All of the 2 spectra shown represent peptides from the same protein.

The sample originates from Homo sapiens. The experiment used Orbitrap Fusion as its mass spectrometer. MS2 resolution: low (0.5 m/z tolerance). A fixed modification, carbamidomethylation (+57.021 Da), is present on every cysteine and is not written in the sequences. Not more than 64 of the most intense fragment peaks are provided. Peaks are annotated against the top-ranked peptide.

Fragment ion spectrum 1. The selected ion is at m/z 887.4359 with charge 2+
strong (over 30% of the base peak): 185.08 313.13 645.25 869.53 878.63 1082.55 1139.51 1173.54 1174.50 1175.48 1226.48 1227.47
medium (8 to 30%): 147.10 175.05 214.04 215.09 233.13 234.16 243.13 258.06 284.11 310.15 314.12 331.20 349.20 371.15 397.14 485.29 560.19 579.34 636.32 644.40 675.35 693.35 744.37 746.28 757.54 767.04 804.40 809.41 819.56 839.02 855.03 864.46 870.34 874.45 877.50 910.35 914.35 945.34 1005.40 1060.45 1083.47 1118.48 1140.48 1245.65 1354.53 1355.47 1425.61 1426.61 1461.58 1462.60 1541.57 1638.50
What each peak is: [(185.08, "y1+"), (313.13, "y2+"), (485.29, "y4+"), (645.25, "y5+"), (744.37, "y6+"), (914.35, "y8+"), (1082.55, "y10+"), (1139.51, "y11+"), (1226.48, "y12+"), (1354.53, "y13+"), (1425.61, "y14+"), (819.56, "y16++"), (234.16, "b2+"), (349.20, "b3+"), (1461.58, "b15+"), (331.20, "b3-H2O+"), (675.35, "b7-NH3+"), (878.63, "parent-H2O++"), (1083.47, "y10+ isotope"), (1140.48, "y11+ isotope"), (1227.47, "y12+ isotope"), (1426.61, "y14+ isotope"), (1462.60, "b15+ isotope")]
Ranked matches:
1. K[+8.0142]PDAQSGPAGLVCGDQR[+10.0083]: almost certain

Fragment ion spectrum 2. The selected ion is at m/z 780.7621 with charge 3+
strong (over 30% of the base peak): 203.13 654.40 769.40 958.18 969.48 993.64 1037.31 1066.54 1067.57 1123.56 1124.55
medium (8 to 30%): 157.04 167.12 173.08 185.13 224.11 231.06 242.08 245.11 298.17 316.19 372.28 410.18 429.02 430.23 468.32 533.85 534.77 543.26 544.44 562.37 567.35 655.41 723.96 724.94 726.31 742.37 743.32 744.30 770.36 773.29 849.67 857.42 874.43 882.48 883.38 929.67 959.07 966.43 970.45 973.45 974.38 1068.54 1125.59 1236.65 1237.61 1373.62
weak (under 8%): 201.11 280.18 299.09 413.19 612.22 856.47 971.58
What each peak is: [(185.13, "y1+"), (298.17, "y2+"), (468.32, "y4+"), (567.35, "y5+"), (654.40, "y6+"), (769.40, "y7+"), (882.48, "y8+"), (969.48, "y9+"), (1066.54, "y10+"), (533.85, "y10++"), (1123.56, "y11+"), (562.37, "y11++"), (1236.65, "y12+"), (231.06, "b2+"), (773.29, "b7+"), (167.12, "y1-H2O+"), (280.18, "y2-H2O+"), (973.45, "b9-H2O+"), (974.38, "b9-NH3+"), (203.13, "a2+"), (655.41, "y6+ isotope"), (770.36, "y7+ isotope"), (883.38, "y8+ isotope"), (970.45, "y9+ isotope"), (1067.57, "y10+ isotope"), (1124.55, "y11+ isotope"), (1237.61, "y12+ isotope")]
Ranked matches:
1. VMPFANLMSLLGPSIDSVAVLR[+10.0083]: almost certain

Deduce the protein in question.
DNA-directed RNA polymerase III subunit RPC5 (POLR3E, Q9NVU0).

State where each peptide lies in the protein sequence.
VMPFANLMSLLGPSIDSVAVLR (291-312), KPDAQSGPAGLVCGDQR (444-460).

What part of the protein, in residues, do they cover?
39 of 708 residues (6%).